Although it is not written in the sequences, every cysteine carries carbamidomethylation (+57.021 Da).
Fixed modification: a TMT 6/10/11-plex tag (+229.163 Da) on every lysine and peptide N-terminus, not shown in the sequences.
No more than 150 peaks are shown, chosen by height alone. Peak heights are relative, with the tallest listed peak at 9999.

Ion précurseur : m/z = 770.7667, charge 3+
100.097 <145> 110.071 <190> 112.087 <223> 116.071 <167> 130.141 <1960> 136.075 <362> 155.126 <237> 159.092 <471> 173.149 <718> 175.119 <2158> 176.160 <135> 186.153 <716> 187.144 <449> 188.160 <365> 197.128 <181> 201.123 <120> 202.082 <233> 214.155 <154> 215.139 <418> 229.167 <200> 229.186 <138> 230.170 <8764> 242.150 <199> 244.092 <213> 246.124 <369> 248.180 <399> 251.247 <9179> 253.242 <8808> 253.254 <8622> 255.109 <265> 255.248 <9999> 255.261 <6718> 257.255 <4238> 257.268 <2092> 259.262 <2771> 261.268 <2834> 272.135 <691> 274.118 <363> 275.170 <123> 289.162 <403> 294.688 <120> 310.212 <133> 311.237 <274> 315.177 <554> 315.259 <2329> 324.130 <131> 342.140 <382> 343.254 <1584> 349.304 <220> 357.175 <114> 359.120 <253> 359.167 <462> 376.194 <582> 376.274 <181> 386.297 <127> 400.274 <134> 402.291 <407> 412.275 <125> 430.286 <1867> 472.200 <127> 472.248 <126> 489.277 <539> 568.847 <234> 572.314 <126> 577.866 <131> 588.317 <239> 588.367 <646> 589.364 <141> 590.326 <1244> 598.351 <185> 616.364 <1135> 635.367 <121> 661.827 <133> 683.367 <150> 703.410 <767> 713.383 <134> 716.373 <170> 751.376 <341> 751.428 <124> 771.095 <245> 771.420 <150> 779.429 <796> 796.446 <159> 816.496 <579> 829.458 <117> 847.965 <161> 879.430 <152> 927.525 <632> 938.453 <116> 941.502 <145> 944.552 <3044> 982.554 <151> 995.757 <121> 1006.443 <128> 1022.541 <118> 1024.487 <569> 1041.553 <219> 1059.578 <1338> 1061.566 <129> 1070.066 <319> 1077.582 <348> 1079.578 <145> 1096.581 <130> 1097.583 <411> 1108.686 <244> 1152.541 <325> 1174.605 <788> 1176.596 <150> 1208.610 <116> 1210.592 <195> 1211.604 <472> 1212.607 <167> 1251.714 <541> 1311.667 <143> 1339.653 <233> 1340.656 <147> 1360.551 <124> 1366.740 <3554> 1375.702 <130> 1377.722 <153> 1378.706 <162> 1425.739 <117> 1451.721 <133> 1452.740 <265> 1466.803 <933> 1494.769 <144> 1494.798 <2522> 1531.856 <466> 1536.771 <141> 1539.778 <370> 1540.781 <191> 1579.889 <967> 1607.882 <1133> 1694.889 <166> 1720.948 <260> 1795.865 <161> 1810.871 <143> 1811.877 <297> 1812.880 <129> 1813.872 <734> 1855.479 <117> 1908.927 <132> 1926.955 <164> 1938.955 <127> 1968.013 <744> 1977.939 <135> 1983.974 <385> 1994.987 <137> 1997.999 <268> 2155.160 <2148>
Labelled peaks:
y1+	175.12
y2+	289.16
y3+	376.19
y4+	489.28
y5+	590.33
y6+	703.41
y7+	816.50
y8+	944.55
y9+	1059.58
y10+	1174.61
y11+	1531.86
y12++	847.97
b1+	343.25
b2+	430.29
b3+	616.36
b4+	779.43
b5++	568.85
b6+	1251.71
b7+	1366.74
b8+	1494.80
b9+	1607.88
y2-NH3+	272.14
y3-NH3+	359.17
y4-NH3+	472.25
y5-H2O+	572.31
y8-NH3+	927.53
b2-H2O+	412.28
b3-H2O+	598.35
a1+	315.26
a2+	402.29
a3+	588.37
a4+	751.43
a8+	1466.80
a9+	1579.89
int(DQL)	357.18
int(DDQ)	359.12
int(DDQL)	472.20
int(KDD)	588.32
int(KDDQ)	716.37
int(YKDD)	751.38
imm(R-NH3)	112.09
imm(Y)	136.08
imm(W)	159.09
whole tag	230.17
tag reporter	130.14
Assignment: ISWYKDDQLITISNR
Confidence: 99%
Also possible: none found
Mass error: -0.1 ppm | Cleavages seen: 14 of 14 | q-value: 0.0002 | Protein: Obscurin-RhoGEF (MGAL_10B050380, A0A8B6D3Z8) | Protein positions: 2265-2279 | Taxon: Mytilus galloprovincialis | Neutral mass: 2309.278 Da | Residues the ladder does not order: none

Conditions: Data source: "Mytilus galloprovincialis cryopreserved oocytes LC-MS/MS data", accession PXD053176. Origin (species): Mytilus galloprovincialis. The protease used was trypsin. The experiment used LTQ Orbitrap Elite as its mass spectrometer.